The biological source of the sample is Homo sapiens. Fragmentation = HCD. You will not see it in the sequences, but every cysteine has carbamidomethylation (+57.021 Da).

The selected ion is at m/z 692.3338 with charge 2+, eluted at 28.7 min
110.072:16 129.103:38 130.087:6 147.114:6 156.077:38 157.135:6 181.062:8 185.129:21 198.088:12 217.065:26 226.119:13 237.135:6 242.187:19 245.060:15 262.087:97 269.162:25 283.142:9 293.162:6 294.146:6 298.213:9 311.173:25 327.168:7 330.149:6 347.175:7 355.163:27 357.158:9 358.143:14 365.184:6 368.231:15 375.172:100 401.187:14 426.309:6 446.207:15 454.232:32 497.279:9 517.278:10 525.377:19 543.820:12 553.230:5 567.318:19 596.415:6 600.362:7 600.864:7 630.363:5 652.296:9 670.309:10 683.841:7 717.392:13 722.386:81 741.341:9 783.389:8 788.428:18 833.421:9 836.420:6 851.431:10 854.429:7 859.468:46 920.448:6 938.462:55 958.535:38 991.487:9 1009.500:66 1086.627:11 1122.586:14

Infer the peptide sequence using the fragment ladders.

Precursor m/z = 692.3338, charge = 2+, neutral mass = 1382.653 Da.

The y ions, taken from the C-terminus, build up from water plus a proton (19.018):
y1 156.077: +137.059 = H
y2 269.162: +113.085 = L/I
y3 368.231: +99.069 = V
y4 497.279: +129.048 = E
y6 722.386: +225.107 = perhaps P + Q (order unknown)
y7 851.431: +129.045 = E
y8 938.462: +87.031 = S
y9 1009.500: +71.038 = A
y10 1122.586: +113.086 = L/I
The gap from the last y ion to the whole peptide (MH+) is 261.07, which corresponds to perhaps C(+57.02) + T, or M(+15.99) + N (order unknown)

b series from the N-terminal end, starting value H+ (1.007):
b2 262.087: +261.080 = perhaps C(+57.02) + T, or M(+15.99) + N (order unknown)
b3 375.172: +113.085 = L/I
b4 446.207: +71.035 = A

Reading, N- to C-terminus: (261.080 Da)LASE(225.107 Da)EVLH (unresolved stretches are given as masses). Each L may be isoleucine.

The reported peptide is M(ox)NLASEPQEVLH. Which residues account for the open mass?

M(ox)N weighs 261.078, for the gap of 261.080.
PQ weighs 225.111, for the gap of 225.107.
The whole peptide comes to 1382.650 Da, against 1382.653 measured.

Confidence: very high, 99%
Fragment ions:
375.17 → b3
262.09 → b2
722.39 → y6
1009.50 → y9
938.46 → y8
156.08 → y1
454.23 → internal-PQEV
355.16 → internal-EPQ
311.17 → b3-CH4SO
269.16 → y2
185.13 → internal-LA
567.32 → internal-PQEVL
110.07 → imm. H
446.21 → b4
245.06 → b2-NH3
368.23 → y3
1122.59 → y10
358.14 → b3-NH3
226.12 → internal-PQ
198.09 → b2-CH4SO
851.43 → y7
833.42 → y7-H2O
357.16 → b3-H2O
497.28 → y4
991.49 → y9-H2O
347.18 → a3
157.14 → internal-LA-CO
920.45 → y8-H2O